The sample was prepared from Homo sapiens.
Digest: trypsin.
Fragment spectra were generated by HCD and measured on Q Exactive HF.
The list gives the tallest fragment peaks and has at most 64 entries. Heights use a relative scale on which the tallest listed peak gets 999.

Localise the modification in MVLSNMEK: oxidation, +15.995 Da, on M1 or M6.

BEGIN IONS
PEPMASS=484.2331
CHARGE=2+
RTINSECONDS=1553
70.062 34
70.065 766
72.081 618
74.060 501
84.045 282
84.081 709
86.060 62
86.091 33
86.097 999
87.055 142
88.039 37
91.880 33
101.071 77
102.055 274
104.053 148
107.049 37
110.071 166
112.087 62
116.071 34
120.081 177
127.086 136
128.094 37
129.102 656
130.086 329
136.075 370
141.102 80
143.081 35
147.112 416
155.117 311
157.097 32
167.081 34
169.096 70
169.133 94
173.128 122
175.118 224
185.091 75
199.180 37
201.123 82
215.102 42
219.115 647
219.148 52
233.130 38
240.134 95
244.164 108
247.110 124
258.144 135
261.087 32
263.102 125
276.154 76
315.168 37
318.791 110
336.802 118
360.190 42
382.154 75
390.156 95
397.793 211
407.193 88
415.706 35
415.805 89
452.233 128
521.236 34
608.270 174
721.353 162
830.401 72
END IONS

So it is M1: M[Oxidation]VLSNMEK. b2 at 247.110, y5 at 608.270 and y6 at 721.353: consistent with M1, not with M6.

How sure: 0.99
Assigned peaks:
147.112	y1
276.154	y2
407.193	y3
521.236	y4
608.270	y5
721.353	y6
247.110	b2
360.190	b3
129.102	y1-H2O
130.086	y1-NH3
258.144	y2-H2O
219.115	a2
452.233	precursor-CH4SO++
72.081	imm V
84.045	imm E-H2O
84.081	imm K-NH3
86.097	imm L/I
87.055	imm N
102.055	imm E
104.053	imm M